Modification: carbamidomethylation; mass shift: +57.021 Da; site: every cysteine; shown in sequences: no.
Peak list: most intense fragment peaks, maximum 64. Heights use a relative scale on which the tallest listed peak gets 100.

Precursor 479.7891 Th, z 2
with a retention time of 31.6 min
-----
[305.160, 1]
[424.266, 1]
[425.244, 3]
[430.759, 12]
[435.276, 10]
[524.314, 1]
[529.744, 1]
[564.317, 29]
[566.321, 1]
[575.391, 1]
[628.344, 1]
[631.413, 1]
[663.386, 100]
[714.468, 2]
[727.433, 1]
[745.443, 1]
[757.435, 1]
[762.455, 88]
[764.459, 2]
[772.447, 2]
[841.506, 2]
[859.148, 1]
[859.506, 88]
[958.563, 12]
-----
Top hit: VPVVELFR
Probability correct: 0.99
Other contenders: n/a
Error: -1.2 ppm
From protein: DnaJ subfamily C member 13 (AM587_10012334, A0A0W8DTD0)
Measured neutral mass: 957.564 Da
Annotation: 305.160 y2-NH3, 425.244 PVVE internal, 435.276 y3, 524.314 b5, 564.317 y4, 663.386 y5, 762.455 y6, 841.506 y7-H2O, 859.506 y7

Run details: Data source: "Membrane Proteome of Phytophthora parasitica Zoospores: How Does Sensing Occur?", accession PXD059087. Organism: Phytophthora nicotianae. The digesting enzyme was trypsin. The instrument used was timsTOF Pro.